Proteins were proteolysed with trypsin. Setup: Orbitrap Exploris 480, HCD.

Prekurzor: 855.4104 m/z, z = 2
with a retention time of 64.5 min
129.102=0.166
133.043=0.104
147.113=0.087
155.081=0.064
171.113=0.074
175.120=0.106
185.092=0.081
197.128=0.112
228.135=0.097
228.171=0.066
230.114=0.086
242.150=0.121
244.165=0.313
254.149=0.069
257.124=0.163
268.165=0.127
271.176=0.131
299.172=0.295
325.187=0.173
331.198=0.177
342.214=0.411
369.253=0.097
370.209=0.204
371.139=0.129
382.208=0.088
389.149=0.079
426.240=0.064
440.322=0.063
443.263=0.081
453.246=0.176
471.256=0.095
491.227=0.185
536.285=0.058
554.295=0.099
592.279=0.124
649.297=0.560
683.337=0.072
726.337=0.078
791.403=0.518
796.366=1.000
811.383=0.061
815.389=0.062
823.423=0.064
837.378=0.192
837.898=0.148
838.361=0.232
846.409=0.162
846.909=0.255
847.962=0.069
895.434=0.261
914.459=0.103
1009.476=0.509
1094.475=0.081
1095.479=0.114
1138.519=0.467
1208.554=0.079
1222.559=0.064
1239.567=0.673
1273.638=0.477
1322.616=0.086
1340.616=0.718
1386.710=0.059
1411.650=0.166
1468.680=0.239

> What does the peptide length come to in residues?
17 residues.

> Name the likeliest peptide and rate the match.
  AGLGATTENVFGTC[Carbamidomethyl]SPK (very high, 99%)

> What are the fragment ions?
129.102 -> y1-H2O, 133.043 -> imm C(cam), 147.113 -> y1, 171.113 -> internal GL, 185.092 -> internal SP, 228.135 -> internal GLG, 230.114 -> internal GAT, 242.150 -> b3, 244.165 -> y2, 271.176 -> a4, 299.172 -> b4, 331.198 -> y3, 342.214 -> a5, 370.209 -> b5, 443.263 -> a6, 453.246 -> b6-H2O, 471.256 -> b6, 491.227 -> y4, 554.295 -> b7-H2O, 592.279 -> y5, 649.297 -> y6, 683.337 -> b8-H2O, 796.366 -> y7, 811.383 -> y16-NH3(2+), 815.389 -> b9, 846.409 -> precursor-H2O(2+), 846.909 -> precursor-H2O(2+) 13C, 895.434 -> y8, 914.459 -> b10, 1009.476 -> y9, 1138.519 -> y10, 1239.567 -> y11, 1340.616 -> y12, 1411.650 -> y13, 1468.680 -> y14

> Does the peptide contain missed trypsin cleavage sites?
None.